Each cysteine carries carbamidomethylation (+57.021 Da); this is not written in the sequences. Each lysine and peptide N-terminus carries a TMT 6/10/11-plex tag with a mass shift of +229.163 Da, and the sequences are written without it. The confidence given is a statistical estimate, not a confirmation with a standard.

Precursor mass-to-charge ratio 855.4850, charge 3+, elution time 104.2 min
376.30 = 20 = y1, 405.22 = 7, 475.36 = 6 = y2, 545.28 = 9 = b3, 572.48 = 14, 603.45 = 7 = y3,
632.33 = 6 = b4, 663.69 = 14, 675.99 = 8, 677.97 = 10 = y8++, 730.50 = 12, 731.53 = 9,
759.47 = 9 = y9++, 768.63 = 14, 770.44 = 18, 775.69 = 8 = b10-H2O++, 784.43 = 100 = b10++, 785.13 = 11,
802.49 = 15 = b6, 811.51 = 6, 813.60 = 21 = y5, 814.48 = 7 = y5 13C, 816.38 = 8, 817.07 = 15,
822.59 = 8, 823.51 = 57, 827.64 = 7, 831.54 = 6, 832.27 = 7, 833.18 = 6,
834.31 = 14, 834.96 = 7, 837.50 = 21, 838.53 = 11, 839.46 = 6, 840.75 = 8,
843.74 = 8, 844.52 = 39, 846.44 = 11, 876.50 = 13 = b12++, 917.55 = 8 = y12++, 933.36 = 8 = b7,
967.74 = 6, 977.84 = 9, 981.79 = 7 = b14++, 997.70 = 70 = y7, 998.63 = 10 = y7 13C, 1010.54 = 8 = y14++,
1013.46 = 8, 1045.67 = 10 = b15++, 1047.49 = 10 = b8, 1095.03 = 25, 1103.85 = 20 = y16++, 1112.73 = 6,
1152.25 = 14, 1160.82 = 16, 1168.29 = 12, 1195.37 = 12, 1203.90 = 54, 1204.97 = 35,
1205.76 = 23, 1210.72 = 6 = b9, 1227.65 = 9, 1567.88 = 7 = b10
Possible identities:
1) EGESVAMNYKPSPLQVK 99%
Mods: only the fixed ones
Chemical formula: C106[13C]12H193N24[15N]3O33S
Intensity explained: 41%
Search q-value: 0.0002
Protein: Protein FAM219A (FAM219A, Q8IW50)
Location: 36-52
Protein's organism: Homo sapiens

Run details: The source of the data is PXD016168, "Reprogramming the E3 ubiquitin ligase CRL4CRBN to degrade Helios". The sample was prepared from Homo sapiens. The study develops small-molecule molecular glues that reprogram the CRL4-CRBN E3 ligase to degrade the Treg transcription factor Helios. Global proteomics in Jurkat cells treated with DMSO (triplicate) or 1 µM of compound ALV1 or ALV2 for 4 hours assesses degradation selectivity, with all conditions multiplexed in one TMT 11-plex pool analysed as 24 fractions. Sample details: run type: fraction series; strain: Jurkat; material: cells; health: T-cell acute lymphoblastic leukemia cell line; time: 4 hours; tmt channels: vehicle (DMSO) x3, ALV1 1 µM, ALV2 1 µM; fraction: 9. Peptides were produced with trypsin as the protease. For these measurements the instrument was Orbitrap Fusion Lumos and fragmentation was done by CID. The fragment scans are low resolution (about ±0.5 m/z).